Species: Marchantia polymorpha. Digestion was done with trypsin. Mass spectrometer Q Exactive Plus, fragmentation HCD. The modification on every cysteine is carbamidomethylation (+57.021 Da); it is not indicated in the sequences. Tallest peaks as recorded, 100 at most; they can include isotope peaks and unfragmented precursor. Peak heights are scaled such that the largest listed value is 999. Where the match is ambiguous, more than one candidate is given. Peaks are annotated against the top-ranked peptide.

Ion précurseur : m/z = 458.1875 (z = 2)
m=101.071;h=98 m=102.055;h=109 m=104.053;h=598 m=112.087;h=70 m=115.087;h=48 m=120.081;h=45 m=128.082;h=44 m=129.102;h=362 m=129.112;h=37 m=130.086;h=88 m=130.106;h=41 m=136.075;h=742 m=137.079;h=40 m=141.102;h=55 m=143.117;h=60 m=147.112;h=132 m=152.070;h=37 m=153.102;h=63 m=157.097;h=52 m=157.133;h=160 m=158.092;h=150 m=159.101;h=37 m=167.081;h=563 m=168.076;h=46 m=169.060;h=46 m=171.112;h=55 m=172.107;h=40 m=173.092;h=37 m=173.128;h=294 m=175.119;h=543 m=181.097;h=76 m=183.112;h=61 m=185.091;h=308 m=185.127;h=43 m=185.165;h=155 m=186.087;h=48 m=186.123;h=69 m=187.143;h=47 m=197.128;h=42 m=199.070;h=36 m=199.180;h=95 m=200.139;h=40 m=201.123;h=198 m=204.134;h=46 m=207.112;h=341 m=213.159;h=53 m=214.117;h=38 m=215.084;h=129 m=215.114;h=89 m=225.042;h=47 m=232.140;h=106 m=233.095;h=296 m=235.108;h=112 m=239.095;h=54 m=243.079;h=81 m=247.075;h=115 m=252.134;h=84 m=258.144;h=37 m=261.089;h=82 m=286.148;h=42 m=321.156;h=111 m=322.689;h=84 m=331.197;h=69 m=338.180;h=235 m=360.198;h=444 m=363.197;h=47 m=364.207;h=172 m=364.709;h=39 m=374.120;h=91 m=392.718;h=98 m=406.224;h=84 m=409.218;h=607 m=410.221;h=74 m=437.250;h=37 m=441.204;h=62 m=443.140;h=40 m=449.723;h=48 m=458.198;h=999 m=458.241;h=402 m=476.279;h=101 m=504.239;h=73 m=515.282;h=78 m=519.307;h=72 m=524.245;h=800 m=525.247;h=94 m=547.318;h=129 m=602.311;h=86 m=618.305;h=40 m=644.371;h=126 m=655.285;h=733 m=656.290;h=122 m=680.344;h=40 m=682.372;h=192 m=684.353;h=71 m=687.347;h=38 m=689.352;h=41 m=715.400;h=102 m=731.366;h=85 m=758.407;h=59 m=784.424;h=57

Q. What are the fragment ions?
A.
  175.119 y1
  338.180 y2
  409.218 y3
  524.245 y4
  655.285 y5
  261.089 b2
  158.092 y1-NH3
  321.156 y2-NH3
  243.079 b2-H2O
  374.120 b3-H2O
  102.055 a1
  233.095 a2
  104.053 Imm-M
  112.087 Imm-R-NH3
  129.112 Imm-R
  136.075 Imm-Y
  137.079 Imm-Y 13C
  410.221 y3 13C
  525.247 y4 13C
  656.290 y5 13C

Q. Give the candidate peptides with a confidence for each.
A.
#1 EMMDAYR: 0.99

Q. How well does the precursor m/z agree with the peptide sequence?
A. m/z calculated: 458.1886. Resulting error: -2.4 ppm.

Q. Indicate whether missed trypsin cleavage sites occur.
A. Count: 0.

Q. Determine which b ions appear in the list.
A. b2.

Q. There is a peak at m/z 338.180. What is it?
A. m/z 338.180 is due to y2, that is, the last 2 residues (YR), charge 1+.